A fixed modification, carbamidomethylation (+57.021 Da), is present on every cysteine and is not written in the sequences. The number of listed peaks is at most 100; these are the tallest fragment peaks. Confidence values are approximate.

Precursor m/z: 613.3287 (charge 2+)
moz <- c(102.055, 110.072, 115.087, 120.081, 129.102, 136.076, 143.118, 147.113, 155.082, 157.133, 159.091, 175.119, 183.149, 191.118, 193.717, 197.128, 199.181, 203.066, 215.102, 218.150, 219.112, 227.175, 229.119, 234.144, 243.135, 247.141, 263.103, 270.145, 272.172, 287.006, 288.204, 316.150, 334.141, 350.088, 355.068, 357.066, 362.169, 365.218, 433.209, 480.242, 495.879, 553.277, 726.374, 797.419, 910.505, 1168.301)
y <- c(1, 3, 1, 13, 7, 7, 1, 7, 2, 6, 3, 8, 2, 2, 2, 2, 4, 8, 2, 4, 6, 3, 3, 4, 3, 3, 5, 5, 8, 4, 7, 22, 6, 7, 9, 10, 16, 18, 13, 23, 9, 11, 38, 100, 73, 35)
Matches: {"SDLLAFVDFAK": 0.99}
Modified residues: none | Elemental formula: C58H88N12O17 | Error: +3.1 ppm | Share of listed intensity explained: 71% | From protein: Bms1-type G domain-containing protein (PPAR00522_LOCUS6546, A0A7S0UVB9) | Location: 172-182
Annotated peaks:
120.081 → immonium F
129.102 → y1-18
147.113 → y1
191.118 → int AF-28
199.181 → int LL-28
203.066 → b2
215.102 → int VD
218.150 → y2
219.112 → int AF
227.175 → int LL
229.119 → int DL
263.103 → int DF
316.150 → b3
334.141 → int DFA
362.169 → int FVD
365.218 → y3
433.209 → int AFVD
480.242 → y4
726.374 → y6
797.419 → y7
910.505 → y8

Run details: The specimen is from Polytomella sp. SAG 198.80. The sample: strain: SAG 198.80; material: cells; medium: HBP medium with butyrate (1 gC/L); time: exponential growth phase. Proteins were digested with trypsin. MS/MS acquired on Q Exactive HF.